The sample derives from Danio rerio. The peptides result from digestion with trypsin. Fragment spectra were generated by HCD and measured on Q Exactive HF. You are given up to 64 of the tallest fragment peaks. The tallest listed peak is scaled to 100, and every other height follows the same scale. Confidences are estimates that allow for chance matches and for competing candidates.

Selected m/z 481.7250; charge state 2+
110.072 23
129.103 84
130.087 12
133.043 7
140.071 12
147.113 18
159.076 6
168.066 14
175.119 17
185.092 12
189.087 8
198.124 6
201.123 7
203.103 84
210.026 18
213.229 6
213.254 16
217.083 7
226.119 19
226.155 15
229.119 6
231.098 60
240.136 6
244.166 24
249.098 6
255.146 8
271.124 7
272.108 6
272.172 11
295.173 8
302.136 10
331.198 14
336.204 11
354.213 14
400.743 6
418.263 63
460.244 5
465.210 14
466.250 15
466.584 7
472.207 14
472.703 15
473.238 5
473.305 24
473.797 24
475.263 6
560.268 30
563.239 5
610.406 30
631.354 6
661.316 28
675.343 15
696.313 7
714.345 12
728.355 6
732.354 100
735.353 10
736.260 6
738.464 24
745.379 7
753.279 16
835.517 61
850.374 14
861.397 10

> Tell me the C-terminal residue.
Lysine (K)

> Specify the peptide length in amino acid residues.
Residue count: 10.

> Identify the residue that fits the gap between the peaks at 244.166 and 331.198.
The step is 87.032; serine (S) has residue mass 87.032 and matches it.

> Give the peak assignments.
y1 +K at 147.113, y2 +P at 244.166, y3 +S at 331.198, y6 +GGD at 560.268, y7 +T at 661.316, y8 +A at 732.354, y9 +E at 861.397, b2 +TE at 231.098, b3 +A at 302.136, y1-H2O at 129.103, y1-NH3 at 130.087, y2-H2O at 226.155, y8-H2O at 714.345, a2 at 203.103

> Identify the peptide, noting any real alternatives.
TEATGGDSPK
Reliability: 99%

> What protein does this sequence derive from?
Forkhead box K1 (foxk1, Q7SYM1), residues 245 to 254.

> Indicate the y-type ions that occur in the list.
y1, y2, y3, y6, y7, y8 and y9.

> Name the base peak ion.
For m/z 732.354, the assignment is y8: the last 8 residues (ATGGDSPK), charge 1+.